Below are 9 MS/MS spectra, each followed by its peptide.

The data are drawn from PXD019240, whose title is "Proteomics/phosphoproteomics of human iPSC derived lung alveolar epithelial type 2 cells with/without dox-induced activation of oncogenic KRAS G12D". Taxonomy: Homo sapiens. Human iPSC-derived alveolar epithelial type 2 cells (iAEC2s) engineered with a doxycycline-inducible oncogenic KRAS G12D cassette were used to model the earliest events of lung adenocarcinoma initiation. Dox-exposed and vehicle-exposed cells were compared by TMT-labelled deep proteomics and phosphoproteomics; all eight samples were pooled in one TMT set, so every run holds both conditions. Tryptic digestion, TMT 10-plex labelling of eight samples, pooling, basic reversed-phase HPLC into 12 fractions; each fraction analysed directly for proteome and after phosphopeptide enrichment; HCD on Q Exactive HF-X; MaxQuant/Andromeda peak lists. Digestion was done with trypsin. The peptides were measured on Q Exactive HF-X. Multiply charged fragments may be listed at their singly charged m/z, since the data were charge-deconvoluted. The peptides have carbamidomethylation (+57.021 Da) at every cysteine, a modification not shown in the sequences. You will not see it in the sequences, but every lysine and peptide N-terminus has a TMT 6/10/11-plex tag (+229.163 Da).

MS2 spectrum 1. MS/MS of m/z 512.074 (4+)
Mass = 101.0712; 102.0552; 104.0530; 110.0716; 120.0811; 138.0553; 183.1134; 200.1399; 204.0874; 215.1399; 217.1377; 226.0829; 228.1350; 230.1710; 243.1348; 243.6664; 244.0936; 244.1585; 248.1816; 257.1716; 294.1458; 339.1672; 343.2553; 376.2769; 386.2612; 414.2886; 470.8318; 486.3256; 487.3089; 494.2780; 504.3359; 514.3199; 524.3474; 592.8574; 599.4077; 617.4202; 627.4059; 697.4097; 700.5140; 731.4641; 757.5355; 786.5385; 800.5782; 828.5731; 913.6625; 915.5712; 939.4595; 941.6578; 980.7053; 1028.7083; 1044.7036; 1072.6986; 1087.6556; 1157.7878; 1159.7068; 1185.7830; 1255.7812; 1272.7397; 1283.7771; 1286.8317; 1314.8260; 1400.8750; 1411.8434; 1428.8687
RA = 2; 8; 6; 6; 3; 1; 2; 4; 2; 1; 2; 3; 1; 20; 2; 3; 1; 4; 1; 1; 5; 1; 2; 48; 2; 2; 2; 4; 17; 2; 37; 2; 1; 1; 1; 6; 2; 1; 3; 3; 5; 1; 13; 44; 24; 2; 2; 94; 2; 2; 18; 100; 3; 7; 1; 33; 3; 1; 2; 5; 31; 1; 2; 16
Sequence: LKGALMLENLQK
P(correct): 99%
Also possible: -
Matched intensity: 90%
Matched peaks:
  101.0712 imm. Q
  102.0552 imm. E
  104.0530 imm. M
  200.1399 int(NL-CO)
  215.1399 int(LE-CO)
  226.0829 int(EN-H2O)
  228.1350 int(NL)
  230.1710 whole tag
  243.1348 int(LE)
  244.0936 int(EN)
  244.1585 y_2-NH3²⁺
  343.2553 b_1
  376.2769 y_1
  486.3256 y_2-H2O
  487.3089 y_2-NH3
  504.3359 y_2
  599.4077 y_3-H2O
  617.4202 y_3
  700.5140 b_2
  731.4641 y_4
  757.5355 b_3
  800.5782 a_4
  828.5731 b_4
  913.6625 a_5
  941.6578 b_5
  1044.7036 a_6
  1072.6986 b_6
  1157.7878 a_7
  1185.7830 b_7
  1286.8317 a_8
  1314.8260 b_8
  1400.8750 a_9
  1411.8434 b_9-NH3
  1428.8687 b_9

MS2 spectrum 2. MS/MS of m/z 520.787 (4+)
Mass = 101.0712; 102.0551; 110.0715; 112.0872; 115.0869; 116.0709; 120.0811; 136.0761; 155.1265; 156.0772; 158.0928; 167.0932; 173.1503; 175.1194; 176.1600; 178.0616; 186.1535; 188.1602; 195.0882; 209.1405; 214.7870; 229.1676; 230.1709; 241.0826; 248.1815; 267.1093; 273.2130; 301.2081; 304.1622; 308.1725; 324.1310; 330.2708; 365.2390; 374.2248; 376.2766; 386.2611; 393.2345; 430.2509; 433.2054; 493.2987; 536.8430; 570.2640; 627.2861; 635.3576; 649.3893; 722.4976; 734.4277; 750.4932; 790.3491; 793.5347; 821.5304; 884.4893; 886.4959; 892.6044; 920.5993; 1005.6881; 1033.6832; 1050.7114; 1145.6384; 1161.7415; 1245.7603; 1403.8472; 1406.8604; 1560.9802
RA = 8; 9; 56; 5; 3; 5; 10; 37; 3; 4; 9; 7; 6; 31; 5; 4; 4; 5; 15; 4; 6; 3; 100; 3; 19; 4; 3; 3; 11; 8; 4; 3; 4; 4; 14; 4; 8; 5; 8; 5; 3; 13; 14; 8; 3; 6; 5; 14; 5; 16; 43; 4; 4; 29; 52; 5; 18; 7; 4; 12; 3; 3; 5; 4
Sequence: YKAVLQEYGHEER
P(correct): 99%
Also possible: -
Matched intensity: 74%
Matched peaks:
  101.0712 imm. Q
  102.0551 imm. E
  110.0715 imm. H
  112.0872 imm. R-NH3
  136.0761 imm. Y
  158.0928 y_1-NH3
  167.0932 int(GH-CO)
  175.1194 y_1
  195.0882 int(GH)
  230.1709 whole tag
  267.1093 int(HE)
  304.1622 y_2
  324.1310 int(GHE)
  365.2390 a_1
  393.2345 b_1
  433.2054 y_3
  570.2640 y_4
  627.2861 y_5
  722.4976 a_2
  750.4932 b_2
  790.3491 y_6
  793.5347 a_3
  821.5304 b_3
  892.6044 a_4
  920.5993 b_4
  1005.6881 a_5
  1033.6832 b_5
  1161.7415 b_6

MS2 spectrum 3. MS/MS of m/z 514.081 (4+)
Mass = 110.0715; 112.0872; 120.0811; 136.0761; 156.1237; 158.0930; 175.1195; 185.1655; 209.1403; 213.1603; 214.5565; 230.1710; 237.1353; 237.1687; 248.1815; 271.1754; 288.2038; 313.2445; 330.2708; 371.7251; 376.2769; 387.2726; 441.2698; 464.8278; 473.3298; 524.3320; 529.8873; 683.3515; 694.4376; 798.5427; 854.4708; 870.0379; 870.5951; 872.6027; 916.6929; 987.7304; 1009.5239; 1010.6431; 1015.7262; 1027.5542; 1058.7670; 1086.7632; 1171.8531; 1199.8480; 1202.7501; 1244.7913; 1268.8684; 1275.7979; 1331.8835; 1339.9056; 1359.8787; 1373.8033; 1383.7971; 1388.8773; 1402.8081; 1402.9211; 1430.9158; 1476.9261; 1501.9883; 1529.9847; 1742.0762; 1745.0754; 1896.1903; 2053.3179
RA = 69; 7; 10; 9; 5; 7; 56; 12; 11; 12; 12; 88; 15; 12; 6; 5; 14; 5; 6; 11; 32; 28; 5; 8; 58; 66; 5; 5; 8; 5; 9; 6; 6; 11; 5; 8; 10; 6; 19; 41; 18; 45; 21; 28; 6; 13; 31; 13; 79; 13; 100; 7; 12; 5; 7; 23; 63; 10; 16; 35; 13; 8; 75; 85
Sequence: KKAALCAVHVIR
P(correct): 99%
Also possible: -
Matched intensity: 62%
Matched peaks:
  110.0715 imm. H
  112.0872 imm. R-NH3
  158.0930 y_1-NH3
  175.1195 y_1
  230.1710 whole tag
  271.1754 y_2-NH3
  288.2038 y_2
  387.2726 y_3
  524.3320 y_4
  694.4376 y_6
  854.4708 y_7
  916.6929 a_2
  987.7304 a_3
  1015.7262 b_3
  1058.7670 a_4
  1086.7632 b_4
  1171.8531 a_5
  1199.8480 b_5
  1331.8835 a_6
  1359.8787 b_6
  1402.9211 a_7
  1430.9158 b_7
  1501.9883 a_8
  1529.9847 b_8
  2053.3179 parent

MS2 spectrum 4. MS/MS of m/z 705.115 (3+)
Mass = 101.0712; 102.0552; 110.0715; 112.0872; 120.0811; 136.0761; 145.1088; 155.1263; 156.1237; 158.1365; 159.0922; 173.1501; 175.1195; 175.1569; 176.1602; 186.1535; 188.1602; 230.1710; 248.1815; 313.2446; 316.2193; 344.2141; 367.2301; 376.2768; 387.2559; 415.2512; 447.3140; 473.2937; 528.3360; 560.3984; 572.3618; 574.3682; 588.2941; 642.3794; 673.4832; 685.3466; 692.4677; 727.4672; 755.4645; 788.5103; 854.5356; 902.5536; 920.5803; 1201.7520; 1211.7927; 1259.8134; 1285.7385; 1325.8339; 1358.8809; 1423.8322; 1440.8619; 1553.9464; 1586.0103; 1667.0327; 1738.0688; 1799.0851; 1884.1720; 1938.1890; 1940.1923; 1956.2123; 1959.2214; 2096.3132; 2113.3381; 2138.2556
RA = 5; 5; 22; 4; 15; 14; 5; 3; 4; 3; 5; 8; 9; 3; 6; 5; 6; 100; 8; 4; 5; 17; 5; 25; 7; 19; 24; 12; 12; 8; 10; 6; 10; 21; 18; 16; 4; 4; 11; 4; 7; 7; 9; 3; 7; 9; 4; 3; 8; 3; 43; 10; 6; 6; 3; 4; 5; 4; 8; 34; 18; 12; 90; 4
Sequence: NALNIVKNDLIAK
P(correct): 99%
Also possible: -
Matched intensity: 61%
Matched peaks:
  230.1710 whole tag
  316.2193 a_1
  344.2141 b_1
  376.2768 y_1
  387.2559 a_2
  415.2512 b_2
  447.3140 y_2
  528.3360 b_3
  560.3984 y_3
  642.3794 b_4
  673.4832 y_4
  727.4672 a_5
  755.4645 b_5
  788.5103 y_5
  854.5356 b_6
  902.5536 y_6
  1211.7927 b_7
  1259.8134 y_7
  1325.8339 b_8
  1358.8809 y_8
  1423.8322 b_9-NH3
  1440.8619 b_9
  1553.9464 b_10
  1586.0103 y_10
  1667.0327 b_11
  1738.0688 b_12
  2113.3381 parent

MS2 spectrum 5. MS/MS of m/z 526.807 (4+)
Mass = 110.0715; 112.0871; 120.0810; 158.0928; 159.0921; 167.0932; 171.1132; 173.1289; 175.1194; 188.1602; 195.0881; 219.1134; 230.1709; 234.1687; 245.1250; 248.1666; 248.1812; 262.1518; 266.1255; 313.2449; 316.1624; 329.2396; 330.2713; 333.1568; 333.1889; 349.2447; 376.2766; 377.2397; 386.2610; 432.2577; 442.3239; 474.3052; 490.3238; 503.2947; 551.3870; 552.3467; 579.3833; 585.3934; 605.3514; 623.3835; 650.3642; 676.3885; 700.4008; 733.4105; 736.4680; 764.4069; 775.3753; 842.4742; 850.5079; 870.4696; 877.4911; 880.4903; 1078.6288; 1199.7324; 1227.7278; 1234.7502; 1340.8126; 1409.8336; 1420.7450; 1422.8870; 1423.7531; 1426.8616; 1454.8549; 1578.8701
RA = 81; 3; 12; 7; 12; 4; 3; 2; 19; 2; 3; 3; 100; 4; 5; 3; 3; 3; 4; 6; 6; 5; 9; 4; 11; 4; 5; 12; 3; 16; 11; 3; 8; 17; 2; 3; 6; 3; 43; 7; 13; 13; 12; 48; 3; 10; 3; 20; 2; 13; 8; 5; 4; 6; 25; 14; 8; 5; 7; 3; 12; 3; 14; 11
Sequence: FLDAGHKLNFAVASR
P(correct): 99%
Also possible: -
Matched intensity: 80%
Matched peaks:
  110.0715 imm. H
  112.0871 imm. R-NH3
  120.0810 imm. F
  158.0928 y_1-NH3
  167.0932 int(GH-CO)
  171.1132 int(AV)
  175.1194 y_1
  195.0881 int(GH)
  219.1134 int(FA)
  230.1709 whole tag
  245.1250 y_2-NH3
  262.1518 y_2
  266.1255 int(AGH)
  316.1624 y_3-NH3
  333.1568 int(NFA)
  333.1889 y_3
  349.2447 a_1
  377.2397 b_1
  432.2577 y_4
  490.3238 b_2
  503.2947 y_5
  552.3467 int(GHK)
  585.3934 int(KLN)
  605.3514 b_3
  623.3835 int(AGHK)
  650.3642 y_6
  676.3885 b_4
  733.4105 b_5
  764.4069 y_7
  842.4742 a_6
  870.4696 b_6
  877.4911 y_8
  1199.7324 a_7
  1227.7278 b_7
  1234.7502 y_9
  1340.8126 b_8
  1426.8616 a_9
  1454.8549 b_9

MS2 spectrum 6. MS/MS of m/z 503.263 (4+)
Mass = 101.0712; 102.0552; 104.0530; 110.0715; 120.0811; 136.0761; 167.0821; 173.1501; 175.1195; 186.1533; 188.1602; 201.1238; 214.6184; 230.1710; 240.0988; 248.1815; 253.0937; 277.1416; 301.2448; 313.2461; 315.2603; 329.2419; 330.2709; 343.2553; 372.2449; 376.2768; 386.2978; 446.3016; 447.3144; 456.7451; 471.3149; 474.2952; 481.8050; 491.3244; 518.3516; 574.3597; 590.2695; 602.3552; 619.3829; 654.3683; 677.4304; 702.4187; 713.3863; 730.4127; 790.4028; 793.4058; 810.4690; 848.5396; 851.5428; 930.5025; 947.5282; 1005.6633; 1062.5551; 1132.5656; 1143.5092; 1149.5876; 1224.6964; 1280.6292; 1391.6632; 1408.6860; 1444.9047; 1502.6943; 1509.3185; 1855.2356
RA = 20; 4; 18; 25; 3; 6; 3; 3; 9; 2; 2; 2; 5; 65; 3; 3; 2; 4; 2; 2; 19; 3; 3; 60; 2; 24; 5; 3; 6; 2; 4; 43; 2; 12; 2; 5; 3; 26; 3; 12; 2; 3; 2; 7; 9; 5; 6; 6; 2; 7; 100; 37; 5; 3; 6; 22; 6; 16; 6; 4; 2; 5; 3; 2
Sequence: IMQQMSDHRYDK
P(correct): 99%
Also possible: -
Matched intensity: 74%
Matched peaks:
  101.0712 imm. Q
  104.0530 imm. M
  110.0715 imm. H
  136.0761 imm. Y
  230.1710 whole tag
  253.0937 int(DH)
  315.2603 a_1
  343.2553 b_1
  376.2768 y_1
  446.3016 a_2
  474.2952 b_2
  574.3597 a_3
  602.3552 b_3
  654.3683 y_3
  702.4187 a_4
  713.3863 b_4-NH3
  730.4127 b_4
  810.4690 y_4
  930.5025 y_5-NH3
  947.5282 y_5
  1062.5551 y_6
  1132.5656 y_7-NH3
  1149.5876 y_7
  1280.6292 y_8
  1391.6632 y_9-NH3
  1408.6860 y_9

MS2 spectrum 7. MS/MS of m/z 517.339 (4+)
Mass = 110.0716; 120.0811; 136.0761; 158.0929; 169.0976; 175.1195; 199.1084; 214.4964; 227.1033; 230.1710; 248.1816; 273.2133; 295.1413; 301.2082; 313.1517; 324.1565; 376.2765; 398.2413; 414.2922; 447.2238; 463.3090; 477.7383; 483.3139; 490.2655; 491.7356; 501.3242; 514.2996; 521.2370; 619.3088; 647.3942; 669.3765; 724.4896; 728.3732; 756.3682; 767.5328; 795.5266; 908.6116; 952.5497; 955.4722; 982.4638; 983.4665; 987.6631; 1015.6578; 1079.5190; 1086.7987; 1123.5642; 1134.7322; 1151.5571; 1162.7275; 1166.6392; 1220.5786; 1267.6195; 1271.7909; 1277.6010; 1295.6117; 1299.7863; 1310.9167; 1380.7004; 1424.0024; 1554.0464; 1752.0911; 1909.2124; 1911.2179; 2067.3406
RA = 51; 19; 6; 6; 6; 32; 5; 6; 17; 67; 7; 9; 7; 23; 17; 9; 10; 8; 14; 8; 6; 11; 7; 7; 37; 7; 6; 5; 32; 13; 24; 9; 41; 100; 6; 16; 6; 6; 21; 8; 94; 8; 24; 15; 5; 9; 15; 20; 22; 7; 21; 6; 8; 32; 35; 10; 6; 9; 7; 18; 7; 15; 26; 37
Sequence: IKGKPVLELPER
P(correct): 90%
Also possible: -
Matched intensity: 11%
Matched peaks:
  158.0929 y_1-NH3
  175.1195 y_1
  230.1710 whole tag
  514.2996 y_4
  952.5497 y_8
  1310.9167 b_6
  1424.0024 b_7

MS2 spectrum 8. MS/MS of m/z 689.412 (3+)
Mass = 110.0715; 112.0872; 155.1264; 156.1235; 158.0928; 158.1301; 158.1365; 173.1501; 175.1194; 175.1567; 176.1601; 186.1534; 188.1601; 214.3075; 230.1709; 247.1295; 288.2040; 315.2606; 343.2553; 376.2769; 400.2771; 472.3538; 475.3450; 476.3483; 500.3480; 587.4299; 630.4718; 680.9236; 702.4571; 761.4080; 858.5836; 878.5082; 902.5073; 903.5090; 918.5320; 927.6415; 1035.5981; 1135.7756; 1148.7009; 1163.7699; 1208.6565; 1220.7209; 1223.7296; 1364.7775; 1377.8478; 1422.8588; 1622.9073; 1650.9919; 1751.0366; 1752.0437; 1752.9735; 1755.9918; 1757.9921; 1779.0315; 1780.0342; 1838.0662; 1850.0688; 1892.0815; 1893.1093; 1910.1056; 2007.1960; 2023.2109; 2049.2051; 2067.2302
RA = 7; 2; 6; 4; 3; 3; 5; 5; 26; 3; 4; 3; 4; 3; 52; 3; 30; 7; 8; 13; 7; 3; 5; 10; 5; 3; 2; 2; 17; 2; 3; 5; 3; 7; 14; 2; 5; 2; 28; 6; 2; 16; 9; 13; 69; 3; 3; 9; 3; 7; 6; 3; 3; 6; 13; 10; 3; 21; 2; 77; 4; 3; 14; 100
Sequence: KDTDFKLNELR
P(correct): 99%
Also possible: -
Matched intensity: 28%
Matched peaks:
  112.0872 imm. R-NH3
  158.0928 y_1-NH3
  175.1194 y_1
  230.1709 whole tag
  288.2040 y_2
  587.4299 b_1
  702.4571 b_2
  918.5320 b_4
  1148.7009 y_7
  1364.7775 y_9
  1422.8588 b_6
  1751.0366 a_9
  1779.0315 b_9

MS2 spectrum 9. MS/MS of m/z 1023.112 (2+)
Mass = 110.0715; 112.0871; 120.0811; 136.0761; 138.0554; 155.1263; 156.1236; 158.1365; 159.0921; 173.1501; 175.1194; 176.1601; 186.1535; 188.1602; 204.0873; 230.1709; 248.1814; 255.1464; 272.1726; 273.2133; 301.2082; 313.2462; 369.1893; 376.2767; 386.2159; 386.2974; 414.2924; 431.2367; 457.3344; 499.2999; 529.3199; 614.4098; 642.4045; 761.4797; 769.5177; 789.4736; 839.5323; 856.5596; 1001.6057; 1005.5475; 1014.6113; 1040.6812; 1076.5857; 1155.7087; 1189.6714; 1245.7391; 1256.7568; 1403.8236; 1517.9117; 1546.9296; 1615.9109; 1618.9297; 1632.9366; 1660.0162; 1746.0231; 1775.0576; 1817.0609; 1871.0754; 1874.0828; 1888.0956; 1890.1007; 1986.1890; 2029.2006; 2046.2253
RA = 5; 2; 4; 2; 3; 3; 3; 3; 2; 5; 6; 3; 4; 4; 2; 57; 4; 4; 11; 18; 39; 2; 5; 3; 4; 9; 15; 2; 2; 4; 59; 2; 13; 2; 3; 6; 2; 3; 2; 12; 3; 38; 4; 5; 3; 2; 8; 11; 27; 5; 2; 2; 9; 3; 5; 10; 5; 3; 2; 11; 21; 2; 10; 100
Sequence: AIDLFTDAIKLNPR
P(correct): 99%
Also possible: -
Matched intensity: 57%
Matched peaks:
  112.0871 imm. R-NH3
  120.0811 imm. F
  175.1194 y_1
  230.1709 whole tag
  255.1464 y_2-NH3
  272.1726 y_2
  273.2133 a_1
  301.2082 b_1
  369.1893 y_3-NH3
  386.2159 y_3
  386.2974 a_2
  414.2924 b_2
  499.2999 y_4
  529.3199 b_3
  614.4098 a_4
  642.4045 b_4
  761.4797 a_5
  789.4736 b_5
  839.5323 y_5-NH3
  856.5596 y_5
  1005.5475 b_7
  1040.6812 y_7
  1076.5857 b_8
  1155.7087 y_8
  1189.6714 b_9
  1256.7568 y_9
  1403.8236 y_10
  1546.9296 b_10
  1660.0162 b_11